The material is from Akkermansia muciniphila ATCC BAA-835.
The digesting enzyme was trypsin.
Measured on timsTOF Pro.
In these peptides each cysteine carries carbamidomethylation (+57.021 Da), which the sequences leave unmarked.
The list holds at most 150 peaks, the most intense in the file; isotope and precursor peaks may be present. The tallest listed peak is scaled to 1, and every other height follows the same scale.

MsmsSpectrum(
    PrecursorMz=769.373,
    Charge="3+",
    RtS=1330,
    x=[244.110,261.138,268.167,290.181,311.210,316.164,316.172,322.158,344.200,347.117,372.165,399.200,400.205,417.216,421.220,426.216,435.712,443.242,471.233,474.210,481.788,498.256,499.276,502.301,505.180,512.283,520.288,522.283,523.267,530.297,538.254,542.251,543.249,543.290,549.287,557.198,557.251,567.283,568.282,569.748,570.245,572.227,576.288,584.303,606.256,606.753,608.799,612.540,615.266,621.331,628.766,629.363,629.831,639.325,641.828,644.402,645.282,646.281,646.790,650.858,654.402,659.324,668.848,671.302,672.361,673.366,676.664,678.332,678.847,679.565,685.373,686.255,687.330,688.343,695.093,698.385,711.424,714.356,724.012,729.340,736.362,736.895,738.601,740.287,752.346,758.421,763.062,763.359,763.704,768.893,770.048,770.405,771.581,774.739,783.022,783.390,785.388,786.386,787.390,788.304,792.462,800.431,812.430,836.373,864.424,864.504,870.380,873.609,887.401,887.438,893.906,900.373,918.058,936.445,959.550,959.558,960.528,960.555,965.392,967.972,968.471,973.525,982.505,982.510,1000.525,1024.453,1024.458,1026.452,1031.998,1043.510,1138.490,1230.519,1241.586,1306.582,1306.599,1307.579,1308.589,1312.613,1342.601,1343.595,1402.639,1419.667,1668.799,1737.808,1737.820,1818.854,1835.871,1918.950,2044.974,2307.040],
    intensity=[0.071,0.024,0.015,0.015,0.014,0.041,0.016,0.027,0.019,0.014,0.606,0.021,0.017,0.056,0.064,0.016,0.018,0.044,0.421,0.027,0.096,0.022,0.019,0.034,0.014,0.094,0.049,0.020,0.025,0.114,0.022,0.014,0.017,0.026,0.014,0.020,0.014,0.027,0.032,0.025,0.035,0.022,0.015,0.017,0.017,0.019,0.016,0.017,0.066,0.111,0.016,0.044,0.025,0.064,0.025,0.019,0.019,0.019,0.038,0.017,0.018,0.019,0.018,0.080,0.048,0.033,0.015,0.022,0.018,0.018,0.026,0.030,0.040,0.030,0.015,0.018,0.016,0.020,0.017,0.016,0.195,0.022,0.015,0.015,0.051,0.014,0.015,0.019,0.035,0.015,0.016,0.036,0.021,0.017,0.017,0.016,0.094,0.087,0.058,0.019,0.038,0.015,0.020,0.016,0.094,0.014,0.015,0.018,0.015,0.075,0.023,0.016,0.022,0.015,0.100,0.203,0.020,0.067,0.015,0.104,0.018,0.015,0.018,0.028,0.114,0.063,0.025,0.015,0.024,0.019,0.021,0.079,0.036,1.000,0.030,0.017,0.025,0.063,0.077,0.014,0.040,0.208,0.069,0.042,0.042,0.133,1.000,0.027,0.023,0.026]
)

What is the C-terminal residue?
That is arginine (R).

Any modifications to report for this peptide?
Yes, modified as follows: oxidation on M19.

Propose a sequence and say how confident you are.
1) GWQVPAFTLPANCQDTVVM(ox)R: almost certain

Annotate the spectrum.
322.16 y2 +M(ox)R | 421.22 y3 +V | 520.29 y4 +V | 621.33 y5 +T | 736.36 y6 +D | 864.42 y7 +Q | 1024.45 y8 +C | 1138.49 y9 +N | 569.75 y9++ | 1306.58 y11 +PA | 1419.67 y12 +L | 1835.87 y16 | 967.97 y17++ +V | 1032.00 y18++ +Q | 244.11 b2 +GW | 372.17 b3 +Q | 471.23 b4 +V | 568.28 b5 +P | 639.33 b6 +A | 887.44 b8 +FT | 1000.53 b9 +L | 672.36 y6-CH4SO | 645.28 y11-NH3++ | 1402.64 y12-NH3 | 752.35 y13-NH3++ | 1818.85 y16-NH3 | 2044.97 y18-H2O | 982.51 b9-H2O | 443.24 a4 | 763.36 precursor-H2O+++ | 763.70 precursor-NH3+++ | 268.17 VPA internal | 316.16 PAF internal | 530.30 PAFTL internal | 686.26 PANCQD internal | 570.25 y9++ 13C | 673.37 y6-CH4SO 13C | 968.47 y17++ 13C | 1307.58 y11 13C | 1308.59 y11 13C2